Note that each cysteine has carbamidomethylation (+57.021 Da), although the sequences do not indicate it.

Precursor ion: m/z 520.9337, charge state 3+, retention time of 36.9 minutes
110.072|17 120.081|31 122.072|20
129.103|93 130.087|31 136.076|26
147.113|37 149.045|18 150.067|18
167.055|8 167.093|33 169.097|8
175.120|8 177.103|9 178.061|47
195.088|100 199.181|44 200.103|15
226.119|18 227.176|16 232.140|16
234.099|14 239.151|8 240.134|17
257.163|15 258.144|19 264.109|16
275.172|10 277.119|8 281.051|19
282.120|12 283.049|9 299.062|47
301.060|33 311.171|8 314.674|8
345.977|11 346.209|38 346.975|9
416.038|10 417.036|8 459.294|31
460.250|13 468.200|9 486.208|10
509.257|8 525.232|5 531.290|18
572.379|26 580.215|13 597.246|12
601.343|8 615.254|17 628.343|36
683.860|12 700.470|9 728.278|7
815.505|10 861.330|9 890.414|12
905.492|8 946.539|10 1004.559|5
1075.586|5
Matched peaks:
147.11,y1
275.17,y2
346.21,y3
459.29,y4
572.38,y5
700.47,y6
815.51,y7
946.54,y8
1075.59,y9
683.86,y12++
195.09,b2
282.12,b3
486.21,b5
615.25,b6
861.33,b8
129.10,y1-H2O
130.09,y1-NH3
257.16,y2-H2O
258.14,y2-NH3
264.11,b3-H2O
468.20,b5-H2O
597.25,b6-H2O
728.28,b7-H2O
167.09,a2
199.18,LI-CO internal
200.10,AQ internal
227.18,LI internal
277.12,FE internal
110.07,Imm-H
120.08,Imm-F
Assignment: GHSGFEMDKLIAQK - almost certain, 99%
Modifications: none
Formula: C68H109N19O21S
Monoisotopic mass: 1559.7766 Da
Mass error: +1.7 ppm
Share of listed intensity explained: 57%
Cleavages seen: 11 of 13
Taxon: Homo sapiens
Observed mass: 1559.779 Da
Residues whose order the peaks leave open: G1-H2, G4-F5

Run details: Derived from Homo sapiens. MS2 fragmentation method: HCD.